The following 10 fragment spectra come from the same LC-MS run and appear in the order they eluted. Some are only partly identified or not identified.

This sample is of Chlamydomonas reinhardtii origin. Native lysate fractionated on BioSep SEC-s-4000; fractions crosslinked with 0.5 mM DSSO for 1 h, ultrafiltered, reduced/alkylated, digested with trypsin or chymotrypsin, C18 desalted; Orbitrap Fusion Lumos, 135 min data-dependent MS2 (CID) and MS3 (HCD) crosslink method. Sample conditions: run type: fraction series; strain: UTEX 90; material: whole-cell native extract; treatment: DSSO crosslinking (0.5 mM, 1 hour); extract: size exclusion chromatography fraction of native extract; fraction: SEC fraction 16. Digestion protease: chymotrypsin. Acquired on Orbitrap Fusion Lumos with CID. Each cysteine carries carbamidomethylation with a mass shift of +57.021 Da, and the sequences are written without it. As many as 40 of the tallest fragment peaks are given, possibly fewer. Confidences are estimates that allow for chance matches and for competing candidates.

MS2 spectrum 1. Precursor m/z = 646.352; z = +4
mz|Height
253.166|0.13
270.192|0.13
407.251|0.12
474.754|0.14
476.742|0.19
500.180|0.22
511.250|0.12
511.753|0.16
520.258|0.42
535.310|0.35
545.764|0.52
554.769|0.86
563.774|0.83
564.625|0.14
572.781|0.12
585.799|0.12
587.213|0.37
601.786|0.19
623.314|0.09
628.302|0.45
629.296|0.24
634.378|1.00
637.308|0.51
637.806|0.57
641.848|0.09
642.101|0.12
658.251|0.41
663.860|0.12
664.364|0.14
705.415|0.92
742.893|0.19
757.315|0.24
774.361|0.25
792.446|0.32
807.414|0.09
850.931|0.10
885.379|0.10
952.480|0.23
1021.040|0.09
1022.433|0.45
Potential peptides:
1. TATKKLAPASESAANTQDRVPVGAKA, 60%
2. none of these, 40%
What each peak is: p-H2O++++ (641.848), p-NH3++++ (642.101), y13++ (663.860), b14++ (664.364), y15++ (742.893), y16++ (807.414), y17++ (850.931), b20++ (1021.040)

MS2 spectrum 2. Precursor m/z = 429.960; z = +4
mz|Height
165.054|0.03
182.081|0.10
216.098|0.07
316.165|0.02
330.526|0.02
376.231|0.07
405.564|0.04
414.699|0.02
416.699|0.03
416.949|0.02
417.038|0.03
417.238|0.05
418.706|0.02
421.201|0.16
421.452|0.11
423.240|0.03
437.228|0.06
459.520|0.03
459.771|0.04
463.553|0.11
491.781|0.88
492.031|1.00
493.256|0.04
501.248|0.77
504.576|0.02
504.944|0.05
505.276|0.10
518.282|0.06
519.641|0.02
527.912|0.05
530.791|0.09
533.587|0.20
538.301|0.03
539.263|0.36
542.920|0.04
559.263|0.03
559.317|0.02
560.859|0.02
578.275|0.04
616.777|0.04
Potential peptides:
1. TNIRDDELEHVKTM(+15.99), 95%
What each peak is: b2 (216.098), y5++ (316.165), y7++ (437.228), y11+++ (463.553), y12+++ (501.248), y13+++ (539.263), y9++ (559.263), y10++ (616.777)

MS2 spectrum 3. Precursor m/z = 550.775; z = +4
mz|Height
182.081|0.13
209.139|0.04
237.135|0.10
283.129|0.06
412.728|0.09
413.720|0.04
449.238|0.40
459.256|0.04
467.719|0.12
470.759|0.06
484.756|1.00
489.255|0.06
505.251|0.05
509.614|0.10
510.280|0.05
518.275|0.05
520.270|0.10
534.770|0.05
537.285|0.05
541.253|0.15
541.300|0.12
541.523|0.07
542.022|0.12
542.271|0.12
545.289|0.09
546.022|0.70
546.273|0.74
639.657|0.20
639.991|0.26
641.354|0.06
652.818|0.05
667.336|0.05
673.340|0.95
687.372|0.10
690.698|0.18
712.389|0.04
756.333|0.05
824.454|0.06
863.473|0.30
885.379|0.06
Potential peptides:
1. QRREANFDSTVGPKTTGATY via the M+1 peak, 60%
2. none of these, 40%
What each peak is: y1 (182.081), y2 (283.129), y10-NH3++ (489.255), p-H2O++++ (546.022), p-NH3++++ (546.273), b18+++ (639.657), b18+++ isotope (639.991), b11++ (652.818), b19+++ (673.340)

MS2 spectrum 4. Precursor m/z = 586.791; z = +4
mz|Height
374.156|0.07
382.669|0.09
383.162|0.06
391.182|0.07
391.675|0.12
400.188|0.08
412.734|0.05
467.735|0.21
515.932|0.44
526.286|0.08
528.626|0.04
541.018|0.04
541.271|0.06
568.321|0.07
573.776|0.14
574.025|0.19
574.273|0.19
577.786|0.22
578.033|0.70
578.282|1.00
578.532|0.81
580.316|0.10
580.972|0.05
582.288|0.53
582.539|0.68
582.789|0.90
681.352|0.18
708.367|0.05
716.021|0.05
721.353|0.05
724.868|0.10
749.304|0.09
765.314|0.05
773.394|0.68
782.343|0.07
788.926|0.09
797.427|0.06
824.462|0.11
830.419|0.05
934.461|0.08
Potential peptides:
1. QAKNENNPSGQGRWPVKSAEF, 60%
2. none of these, 40%
What each peak is: b7-H2O++ (391.182), b7-NH3++ (391.675), b7++ (400.188), y14+++ (515.932), p-H2O++++ (582.288), p-NH3++++ (582.539), p-NH3++++ isotope (582.789), y12++ (681.352), y13++ (724.868), y14++ (773.394), b7-NH3 (782.343), y15++ (830.419)

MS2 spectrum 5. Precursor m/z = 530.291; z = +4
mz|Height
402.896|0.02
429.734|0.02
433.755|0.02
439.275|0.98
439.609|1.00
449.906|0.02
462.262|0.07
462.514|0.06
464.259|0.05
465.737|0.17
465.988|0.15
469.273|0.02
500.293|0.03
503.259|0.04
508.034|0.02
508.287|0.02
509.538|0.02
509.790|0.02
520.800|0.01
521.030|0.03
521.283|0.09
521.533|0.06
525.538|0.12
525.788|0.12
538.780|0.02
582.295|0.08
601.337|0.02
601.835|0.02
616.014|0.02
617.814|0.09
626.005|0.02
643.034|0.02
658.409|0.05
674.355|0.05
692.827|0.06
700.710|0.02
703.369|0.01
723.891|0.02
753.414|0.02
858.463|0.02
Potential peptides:
1. QLSDKVVIASAGM(+15.99)QADRKAL via the M+1 peak, 90%
What each peak is: b8-NH3++ (433.755), y13+++ (449.906), b9-NH3++ (469.273), y9++ (503.259), p-H2O++++ (525.538), p-NH3++++ (525.788), y10++ (538.780), y11++ (582.295), y12++ (617.814), y18+++ (626.005), y13++ (674.355), y14++ (723.891), b7-NH3 (753.414)

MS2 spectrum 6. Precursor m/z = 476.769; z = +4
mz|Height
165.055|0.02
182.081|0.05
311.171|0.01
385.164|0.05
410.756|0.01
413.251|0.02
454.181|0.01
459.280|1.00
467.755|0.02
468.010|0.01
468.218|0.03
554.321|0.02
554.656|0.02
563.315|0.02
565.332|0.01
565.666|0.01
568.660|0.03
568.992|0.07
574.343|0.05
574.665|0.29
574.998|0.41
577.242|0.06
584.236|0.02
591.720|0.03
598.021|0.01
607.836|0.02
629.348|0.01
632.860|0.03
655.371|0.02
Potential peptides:
1. NQRLDLIRGATAKAGGVY via the M+1 peak, 50%
2. none of these, 50%
What each peak is: y1 (182.081), y16+++ (554.321), y16+++ isotope (554.656), b17+++ (574.665), b17+++ isotope (574.998), b12++ (655.371)

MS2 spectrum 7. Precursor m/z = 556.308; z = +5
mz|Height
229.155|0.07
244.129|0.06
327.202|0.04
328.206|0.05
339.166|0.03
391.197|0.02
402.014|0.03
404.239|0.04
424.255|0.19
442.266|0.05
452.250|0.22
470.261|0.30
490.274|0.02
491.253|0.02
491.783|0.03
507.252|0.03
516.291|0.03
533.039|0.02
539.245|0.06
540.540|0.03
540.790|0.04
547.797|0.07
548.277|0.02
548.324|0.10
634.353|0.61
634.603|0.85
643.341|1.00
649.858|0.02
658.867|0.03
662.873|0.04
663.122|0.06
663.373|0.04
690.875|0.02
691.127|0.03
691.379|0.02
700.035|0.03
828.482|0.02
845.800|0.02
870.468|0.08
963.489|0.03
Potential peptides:
1. QLDKAAVTRAQELIKAGVARFPGSSY via the M+1 peak, 60%
2. none of these, 40%
What each peak is: b3-H2O (339.166), y24+++ (845.800)

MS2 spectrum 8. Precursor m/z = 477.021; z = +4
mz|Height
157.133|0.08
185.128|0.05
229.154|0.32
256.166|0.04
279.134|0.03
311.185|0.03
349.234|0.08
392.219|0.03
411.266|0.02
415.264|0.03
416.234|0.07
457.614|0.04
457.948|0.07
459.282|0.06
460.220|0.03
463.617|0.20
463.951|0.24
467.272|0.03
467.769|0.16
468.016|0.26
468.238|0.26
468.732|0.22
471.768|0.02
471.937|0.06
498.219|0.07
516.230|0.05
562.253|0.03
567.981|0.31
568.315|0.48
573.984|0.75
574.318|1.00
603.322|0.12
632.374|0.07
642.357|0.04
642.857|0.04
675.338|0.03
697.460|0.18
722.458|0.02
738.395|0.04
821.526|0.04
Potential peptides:
1. AITDDTRIRAAVPTLKY via the M+1 peak, 35%
2. none of these, 65%
What each peak is: a2 (157.133), b2 (185.128), y5++ (311.185), y12+++ (463.617), y12+++ isotope (463.951), b5-H2O (498.219), b5 (516.230), y15+++ (573.984), y15+++ isotope (574.318), b12++ (642.357), b12++ isotope (642.857)

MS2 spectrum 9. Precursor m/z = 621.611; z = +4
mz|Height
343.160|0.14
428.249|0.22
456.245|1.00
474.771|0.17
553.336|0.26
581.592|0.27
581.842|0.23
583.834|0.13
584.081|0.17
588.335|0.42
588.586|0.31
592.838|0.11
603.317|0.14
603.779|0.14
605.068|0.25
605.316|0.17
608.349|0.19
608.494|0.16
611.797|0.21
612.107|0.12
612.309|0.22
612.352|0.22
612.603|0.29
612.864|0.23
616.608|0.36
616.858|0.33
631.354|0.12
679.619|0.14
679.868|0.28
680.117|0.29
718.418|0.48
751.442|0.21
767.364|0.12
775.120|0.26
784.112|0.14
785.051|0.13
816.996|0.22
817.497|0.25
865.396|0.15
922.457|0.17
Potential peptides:
1. GTAVGKARQAAKNEIEKLKLNEL via the M+2 peak, 45%
2. none of these, 55%
What each peak is: y21++++ (581.592), y21++++ isotope (581.842), p-H2O++++ (616.608), p-NH3++++ (616.858), y19+++ (718.418), y20+++ (751.442), y21+++ (775.120), b22+++ (784.112)

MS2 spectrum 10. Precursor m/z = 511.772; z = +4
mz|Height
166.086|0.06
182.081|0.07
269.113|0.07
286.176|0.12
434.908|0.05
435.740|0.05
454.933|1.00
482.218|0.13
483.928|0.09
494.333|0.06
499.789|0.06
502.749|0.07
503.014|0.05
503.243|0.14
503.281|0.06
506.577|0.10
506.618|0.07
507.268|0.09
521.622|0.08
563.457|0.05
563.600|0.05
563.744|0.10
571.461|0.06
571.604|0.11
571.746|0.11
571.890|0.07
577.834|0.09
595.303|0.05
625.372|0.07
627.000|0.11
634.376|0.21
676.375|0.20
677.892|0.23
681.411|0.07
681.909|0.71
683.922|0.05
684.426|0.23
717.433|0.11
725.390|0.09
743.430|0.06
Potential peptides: unidentified